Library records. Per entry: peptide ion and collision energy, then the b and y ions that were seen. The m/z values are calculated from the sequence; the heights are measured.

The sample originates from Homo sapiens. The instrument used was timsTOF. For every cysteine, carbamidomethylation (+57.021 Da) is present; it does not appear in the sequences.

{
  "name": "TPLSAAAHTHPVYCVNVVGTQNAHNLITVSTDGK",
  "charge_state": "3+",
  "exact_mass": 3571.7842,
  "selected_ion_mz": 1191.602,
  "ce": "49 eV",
  "ions": [[470.261, 95, "b5"], [541.298, 100, "b6"], [685.357, 96, "y13++"], [803.396, 68, "b15++"], [850.442, 47, "b9"], [1084.553, 14, "b11"], [1114.060, 53, "y21++"], [1481.235, 73, "y27++"]]
}

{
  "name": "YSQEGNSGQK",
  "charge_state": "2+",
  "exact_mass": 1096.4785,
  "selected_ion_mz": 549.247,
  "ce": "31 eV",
  "ions": [[251.103, 69, "b2"], [332.193, 39, "y3"], [379.161, 56, "b3"], [508.204, 96, "b4"], [590.289, 36, "y6"], [719.332, 36, "y7"], [847.390, 35, "y8"], [934.422, 100, "y9"]]
}

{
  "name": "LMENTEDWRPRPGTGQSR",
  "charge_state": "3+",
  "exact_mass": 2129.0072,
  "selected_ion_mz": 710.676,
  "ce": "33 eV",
  "ions": [[478.257, 59, "y9++"], [488.217, 65, "b4"], [548.279, 43, "y5"], [556.308, 66, "y10++"], [649.347, 92, "y11++"], [702.353, 19, "y7"], [706.861, 95, "y12++"], [791.875, 92, "b13++"], [833.335, 100, "b7"], [842.399, 61, "b14++"], [858.454, 39, "y8"], [870.910, 62, "b15++"], [934.939, 78, "b16++"], [943.449, 24, "y16++"], [978.455, 54, "b17++"], [1008.969, 73, "y17++"], [1175.515, 46, "b9"]]
}

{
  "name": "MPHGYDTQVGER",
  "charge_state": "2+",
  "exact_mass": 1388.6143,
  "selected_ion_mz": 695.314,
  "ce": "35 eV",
  "ions": [[366.159, 90, "b3"], [423.181, 100, "b4"], [586.244, 59, "b5"], [588.310, 56, "y5"], [689.358, 54, "y6"], [701.271, 50, "b6"], [804.385, 67, "y7"], [967.448, 73, "y8"], [1024.469, 60, "y9"], [1161.528, 50, "y10"]]
}

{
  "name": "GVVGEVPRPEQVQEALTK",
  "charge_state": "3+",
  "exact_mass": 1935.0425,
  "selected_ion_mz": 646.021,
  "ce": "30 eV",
  "ions": [[361.245, 75, "y3"], [442.230, 44, "b5"], [541.298, 50, "b6"], [689.383, 86, "y6"], [698.383, 100, "y12++"], [747.917, 79, "y13++"], [788.451, 45, "y7"], [812.439, 69, "y14++"], [840.949, 87, "y15++"], [890.484, 96, "y16++"], [891.505, 55, "b9"]]
}

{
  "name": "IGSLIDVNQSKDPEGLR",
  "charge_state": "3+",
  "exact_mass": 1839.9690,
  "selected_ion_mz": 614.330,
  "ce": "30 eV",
  "ions": [[371.229, 51, "b4"], [515.270, 55, "y9++"], [571.320, 40, "y5"], [572.291, 69, "y10++"], [621.826, 31, "y11++"], [679.339, 48, "y12++"], [686.347, 22, "y6"], [735.881, 67, "y13++"], [792.423, 51, "y14++"], [814.442, 5, "y7"], [835.939, 75, "y15++"], [864.450, 100, "y16++"], [901.474, 17, "y8"], [1029.532, 34, "y9"], [1143.575, 16, "y10"], [1242.644, 16, "y11"]]
}

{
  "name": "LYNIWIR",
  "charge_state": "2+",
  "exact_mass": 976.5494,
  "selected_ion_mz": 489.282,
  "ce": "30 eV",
  "ions": [[277.155, 13, "b2"], [288.203, 26, "y2"], [391.198, 16, "b3"], [474.282, 21, "y3"], [587.366, 19, "y4"], [701.409, 100, "y5"], [864.473, 15, "y6"]]
}